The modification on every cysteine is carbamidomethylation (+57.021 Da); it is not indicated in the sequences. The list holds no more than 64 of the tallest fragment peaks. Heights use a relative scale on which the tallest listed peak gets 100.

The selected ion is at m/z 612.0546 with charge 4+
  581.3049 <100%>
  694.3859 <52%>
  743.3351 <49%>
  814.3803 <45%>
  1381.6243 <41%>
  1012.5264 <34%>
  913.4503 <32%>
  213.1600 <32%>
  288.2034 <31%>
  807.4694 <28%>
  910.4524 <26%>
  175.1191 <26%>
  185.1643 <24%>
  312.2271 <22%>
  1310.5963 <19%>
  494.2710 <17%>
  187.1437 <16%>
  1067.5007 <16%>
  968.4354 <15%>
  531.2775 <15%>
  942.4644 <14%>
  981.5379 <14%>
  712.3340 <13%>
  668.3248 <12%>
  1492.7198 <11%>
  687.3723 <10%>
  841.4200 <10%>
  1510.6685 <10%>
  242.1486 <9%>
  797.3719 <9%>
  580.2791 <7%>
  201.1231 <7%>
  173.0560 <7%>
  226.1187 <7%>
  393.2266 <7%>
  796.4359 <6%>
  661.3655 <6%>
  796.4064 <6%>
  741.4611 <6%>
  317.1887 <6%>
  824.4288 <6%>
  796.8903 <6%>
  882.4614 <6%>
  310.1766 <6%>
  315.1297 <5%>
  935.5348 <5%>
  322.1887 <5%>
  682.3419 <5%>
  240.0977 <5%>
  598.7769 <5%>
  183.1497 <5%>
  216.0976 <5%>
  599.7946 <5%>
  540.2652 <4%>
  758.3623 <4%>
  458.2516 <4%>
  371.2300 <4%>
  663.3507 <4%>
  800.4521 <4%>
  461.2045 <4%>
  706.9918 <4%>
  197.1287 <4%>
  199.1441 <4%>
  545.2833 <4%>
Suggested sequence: WAGHQYPQVENAEQLLSTAFR
Confidence: 99%
Modifications: none
Share of listed intensity explained: 45%
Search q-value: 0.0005
Protein match: EF-hand domain-containing protein (NEMVEDRAFT_v1g247152, A7SSK5)
Neutral mass: 2444.189 Da
Order taken from the database: W1-Y6, P7-Q8
Ion assignments:
  581.3049 <100%> y5
  694.3859 <52%> y6
  743.3351 <49%> b6
  814.3803 <45%> ?
  1381.6243 <41%> b12
  1012.5264 <34%> ?
  913.4503 <32%> ?
  213.1600 <32%> ?
  288.2034 <31%> ?
  807.4694 <28%> y7
  910.4524 <26%> ?
  175.1191 <26%> y1
  185.1643 <24%> ?
  312.2271 <22%> ?
  1310.5963 <19%> b11
  494.2710 <17%> y4
  187.1437 <16%> ?
  1067.5007 <16%> b9
  968.4354 <15%> b8
  531.2775 <15%> ?
  942.4644 <14%> ?
  981.5379 <14%> ?
  712.3340 <13%> ?
  668.3248 <12%> ?
  1492.7198 <11%> ?
  687.3723 <10%> ?
  841.4200 <10%> ?
  1510.6685 <10%> b13
  242.1486 <9%> int(QL)
  797.3719 <9%> ?
  580.2791 <7%> ?
  201.1231 <7%> int(LS)
  173.0560 <7%> ?
  226.1187 <7%> int(PQ)
  393.2266 <7%> y3
  796.4359 <6%> ?
  661.3655 <6%> ?
  796.4064 <6%> ?
  741.4611 <6%> ?
  317.1887 <6%> ?
  824.4288 <6%> ?
  796.8903 <6%> ?
  882.4614 <6%> ?
  310.1766 <6%> ?
  315.1297 <5%> int(ENA)
  935.5348 <5%> y8
  322.1887 <5%> y2
  682.3419 <5%> ?
  240.0977 <5%> ?
  598.7769 <5%> b10^2
  183.1497 <5%> ?
  216.0976 <5%> ?
  599.7946 <5%> ?
  540.2652 <4%> ?
  758.3623 <4%> ?
  458.2516 <4%> ?
  371.2300 <4%> ?
  663.3507 <4%> ?
  800.4521 <4%> ?
  461.2045 <4%> ?
  706.9918 <4%> ?
  197.1287 <4%> ?
  199.1441 <4%> ?
  545.2833 <4%> ?

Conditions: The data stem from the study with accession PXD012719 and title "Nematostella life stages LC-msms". The sample comes from Nematostella vectensis. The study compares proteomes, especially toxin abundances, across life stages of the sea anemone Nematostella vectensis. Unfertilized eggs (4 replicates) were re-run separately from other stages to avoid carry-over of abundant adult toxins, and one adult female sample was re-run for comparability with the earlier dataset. The peptides come from proteins digested with trypsin. The measurements were made on Q Exactive. Fragment m/z values are singly charged equivalents where a charge could be assigned, and as recorded otherwise.